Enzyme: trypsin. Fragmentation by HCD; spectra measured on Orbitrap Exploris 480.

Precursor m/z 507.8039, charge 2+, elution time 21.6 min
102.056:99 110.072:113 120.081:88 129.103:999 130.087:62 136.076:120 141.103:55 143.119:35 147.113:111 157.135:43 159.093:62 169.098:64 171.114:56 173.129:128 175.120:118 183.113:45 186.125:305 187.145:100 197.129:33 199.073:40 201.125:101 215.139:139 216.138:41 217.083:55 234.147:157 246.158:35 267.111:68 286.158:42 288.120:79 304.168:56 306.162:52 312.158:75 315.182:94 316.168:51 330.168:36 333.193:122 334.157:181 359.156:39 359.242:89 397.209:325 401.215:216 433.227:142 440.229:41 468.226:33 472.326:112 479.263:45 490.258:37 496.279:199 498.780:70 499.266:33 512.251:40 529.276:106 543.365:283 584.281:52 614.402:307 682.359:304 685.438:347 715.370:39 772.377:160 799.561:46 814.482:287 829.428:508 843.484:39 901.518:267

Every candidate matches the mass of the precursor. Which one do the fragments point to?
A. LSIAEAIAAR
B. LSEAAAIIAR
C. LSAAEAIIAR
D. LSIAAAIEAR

B: LSEAAAIIAR. Matched b and y ions per candidate: 5 for A, 11 for B, 8 for C and 5 for D.

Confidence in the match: 99%
Ion assignments: {"175.120": "y1", "246.158": "y2", "359.242": "y3", "472.326": "y4", "543.365": "y5", "614.402": "y6", "685.438": "y7", "814.482": "y8", "901.518": "y9", "201.125": "b2", "330.168": "b3", "183.113": "b2-H2O", "312.158": "b3-H2O", "173.129": "a2", "288.120": "SEA internal", "359.156": "SEAA internal", "102.056": "E immonium"}
Likely interfering peptide: GKFWVYSK [z=2] - y1 147.113, b2 186.125, y2 234.147, b3 333.193, y3 397.209, y4 496.279, y5 682.359, y6 829.428